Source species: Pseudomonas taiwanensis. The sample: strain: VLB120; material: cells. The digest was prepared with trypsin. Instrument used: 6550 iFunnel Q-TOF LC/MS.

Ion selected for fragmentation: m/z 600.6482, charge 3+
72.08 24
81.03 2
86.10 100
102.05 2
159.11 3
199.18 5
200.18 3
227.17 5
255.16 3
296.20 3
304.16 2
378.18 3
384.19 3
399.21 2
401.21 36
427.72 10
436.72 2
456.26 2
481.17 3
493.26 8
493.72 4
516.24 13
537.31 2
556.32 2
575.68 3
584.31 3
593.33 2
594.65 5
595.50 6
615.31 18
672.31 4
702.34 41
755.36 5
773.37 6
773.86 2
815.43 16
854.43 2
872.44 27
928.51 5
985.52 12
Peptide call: KGDELETVILSVDPER (near certain, 99%)
Elemental formula: C77H130N20O29; Calculated mass: 1798.9313 Da; Precursor mass error: -4.7 ppm; Share of listed intensity explained: 90%; Bond coverage: 9 of 15; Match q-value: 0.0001
Fragment matches: 86.10 = imm. L/I; 702.34 = y6; 401.21 = y3; 872.44 = b8; 72.08 = imm. V; 615.31 = y5; 815.43 = y7; 516.24 = y4; 985.52 = b9; 427.72 = b8-H2O++; 493.26 = b9++; 773.37 = b7; 199.18 = internal IL-CO; 594.65 = precursor-H2O+++; 227.17 = internal IL; 928.51 = y8; 755.36 = b7-H2O; 672.31 = b6; 384.19 = y3-NH3; 378.18 = b7-H2O++; 584.31 = b11-H2O++; 436.72 = b8++; 399.21 = y7-H2O++; 593.33 = b11++; 304.16 = y2; 854.43 = b8-H2O